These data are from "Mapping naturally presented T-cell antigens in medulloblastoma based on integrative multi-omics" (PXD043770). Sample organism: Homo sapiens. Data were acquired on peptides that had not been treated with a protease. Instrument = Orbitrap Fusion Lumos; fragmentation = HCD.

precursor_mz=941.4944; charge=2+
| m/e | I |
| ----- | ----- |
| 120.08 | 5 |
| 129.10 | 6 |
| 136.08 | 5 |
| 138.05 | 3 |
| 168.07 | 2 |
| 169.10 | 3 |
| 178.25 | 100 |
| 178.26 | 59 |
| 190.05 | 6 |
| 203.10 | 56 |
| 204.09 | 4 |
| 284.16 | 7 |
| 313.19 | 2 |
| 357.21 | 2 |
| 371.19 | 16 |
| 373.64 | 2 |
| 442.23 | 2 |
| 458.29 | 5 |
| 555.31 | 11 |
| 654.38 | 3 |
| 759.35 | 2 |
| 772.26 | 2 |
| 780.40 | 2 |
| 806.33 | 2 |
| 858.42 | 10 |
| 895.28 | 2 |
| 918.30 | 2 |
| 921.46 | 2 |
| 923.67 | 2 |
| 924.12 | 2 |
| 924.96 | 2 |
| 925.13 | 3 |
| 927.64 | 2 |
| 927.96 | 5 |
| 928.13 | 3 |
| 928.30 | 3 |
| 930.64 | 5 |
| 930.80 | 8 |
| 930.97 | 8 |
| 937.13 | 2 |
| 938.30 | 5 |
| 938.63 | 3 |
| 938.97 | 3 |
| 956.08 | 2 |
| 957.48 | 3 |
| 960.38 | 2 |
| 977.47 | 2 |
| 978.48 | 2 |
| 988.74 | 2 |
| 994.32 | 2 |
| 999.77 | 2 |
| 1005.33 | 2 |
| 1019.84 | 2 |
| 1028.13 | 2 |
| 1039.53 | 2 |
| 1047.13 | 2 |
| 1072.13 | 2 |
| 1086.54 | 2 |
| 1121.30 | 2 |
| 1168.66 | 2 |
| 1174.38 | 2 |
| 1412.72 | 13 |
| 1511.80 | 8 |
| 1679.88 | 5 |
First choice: AVAAELVSADKIEDVPAPS (prob. 0.90)
Modified residues: none | Calculated monoisotopic mass: 1880.9731 Da | Precursor mass error: +0.6 ppm | Share of listed intensity explained: 27% | Precursor neutral mass: 1880.974 Da
Explained peaks: y2 203.10; b4 313.19; DKI internal 357.21; y4 371.19; b5 442.23; b6 555.31; b7 654.38; b12 1168.66; b14 1412.72; b15 1511.80; b17 1679.88